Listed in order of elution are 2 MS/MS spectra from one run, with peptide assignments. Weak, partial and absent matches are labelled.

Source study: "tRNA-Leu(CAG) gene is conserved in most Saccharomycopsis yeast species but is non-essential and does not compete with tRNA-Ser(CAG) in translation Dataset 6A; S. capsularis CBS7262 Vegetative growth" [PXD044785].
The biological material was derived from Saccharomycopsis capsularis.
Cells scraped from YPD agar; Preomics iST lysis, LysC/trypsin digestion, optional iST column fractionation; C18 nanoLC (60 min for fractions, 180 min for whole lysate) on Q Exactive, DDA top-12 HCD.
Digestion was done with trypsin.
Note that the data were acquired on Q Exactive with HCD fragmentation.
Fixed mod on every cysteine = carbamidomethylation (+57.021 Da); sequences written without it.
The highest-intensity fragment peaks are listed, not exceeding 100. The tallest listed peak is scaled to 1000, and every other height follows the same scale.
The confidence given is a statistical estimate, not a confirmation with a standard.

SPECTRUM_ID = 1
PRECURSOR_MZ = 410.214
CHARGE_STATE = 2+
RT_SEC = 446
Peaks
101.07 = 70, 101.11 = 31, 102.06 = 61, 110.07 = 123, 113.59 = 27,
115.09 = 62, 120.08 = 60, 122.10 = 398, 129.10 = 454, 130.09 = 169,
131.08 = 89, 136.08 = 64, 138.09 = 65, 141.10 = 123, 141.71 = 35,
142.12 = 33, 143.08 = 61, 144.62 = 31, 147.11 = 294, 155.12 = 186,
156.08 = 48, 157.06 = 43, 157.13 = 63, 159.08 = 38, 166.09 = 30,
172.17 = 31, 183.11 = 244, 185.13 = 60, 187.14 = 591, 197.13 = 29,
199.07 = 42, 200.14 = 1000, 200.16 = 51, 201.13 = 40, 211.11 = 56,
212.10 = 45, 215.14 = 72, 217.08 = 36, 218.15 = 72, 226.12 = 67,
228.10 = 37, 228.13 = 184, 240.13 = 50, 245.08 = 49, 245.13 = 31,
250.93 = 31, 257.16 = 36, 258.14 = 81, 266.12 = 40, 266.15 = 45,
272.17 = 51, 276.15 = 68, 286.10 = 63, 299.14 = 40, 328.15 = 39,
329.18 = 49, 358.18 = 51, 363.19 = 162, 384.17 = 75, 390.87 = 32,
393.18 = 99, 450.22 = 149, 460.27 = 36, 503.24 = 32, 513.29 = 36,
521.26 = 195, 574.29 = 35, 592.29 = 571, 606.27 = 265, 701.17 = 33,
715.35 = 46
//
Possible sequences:
* NLAASSEK | fairly high, 95%
PTMs: none
Chemical formula: C33H58N10O14
Share of listed intensity explained: 45%
Backbone bonds with an ion: 6 of 7
Ions assigned: 101.11 [imm. K], 102.06 [imm. E], 129.10 [y1-18], 130.09 [y1-17], 147.11 [y1], 200.14 [a2], 211.11 [b2-17], 228.13 [b2], 258.14 [y2-18], 276.15 [y2], 363.19 [y3], 450.22 [y4], 503.24 [y5-18], 521.26 [y5], 574.29 [y6-18], 592.29 [y6]

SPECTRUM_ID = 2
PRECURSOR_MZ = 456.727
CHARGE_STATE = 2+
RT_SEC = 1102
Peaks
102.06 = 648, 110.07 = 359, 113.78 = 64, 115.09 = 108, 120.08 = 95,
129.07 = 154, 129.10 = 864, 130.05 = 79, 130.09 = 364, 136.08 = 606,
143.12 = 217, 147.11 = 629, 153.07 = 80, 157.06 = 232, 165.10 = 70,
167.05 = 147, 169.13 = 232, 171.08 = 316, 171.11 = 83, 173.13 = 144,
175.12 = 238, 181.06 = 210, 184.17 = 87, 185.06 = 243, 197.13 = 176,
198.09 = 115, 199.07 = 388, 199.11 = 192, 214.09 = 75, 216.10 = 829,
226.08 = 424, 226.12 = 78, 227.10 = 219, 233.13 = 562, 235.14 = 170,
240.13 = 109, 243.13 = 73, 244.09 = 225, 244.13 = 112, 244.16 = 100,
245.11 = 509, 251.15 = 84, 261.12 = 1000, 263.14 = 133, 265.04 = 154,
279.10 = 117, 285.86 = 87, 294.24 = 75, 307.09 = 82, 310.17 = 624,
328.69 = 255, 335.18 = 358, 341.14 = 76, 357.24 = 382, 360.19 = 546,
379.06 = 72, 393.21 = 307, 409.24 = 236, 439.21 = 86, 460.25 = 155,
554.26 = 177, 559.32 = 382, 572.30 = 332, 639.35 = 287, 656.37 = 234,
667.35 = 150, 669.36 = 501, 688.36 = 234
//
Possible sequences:
* NEPYVYK | medium, 75%
* another sequence or form | very low, 25%
Ions assigned: 102.06 [imm. E], 129.10 [y1-18], 130.09 [y1-17], 136.08 [imm. Y], 147.11 [y1], 216.10 [a2], 226.08 [b2-18], 244.09 [b2], 310.17 [y2], 335.18 [y5^2+], 341.14 [b3], 360.19 [int(PYV)], 409.24 [y3], 572.30 [y4], 669.36 [y5]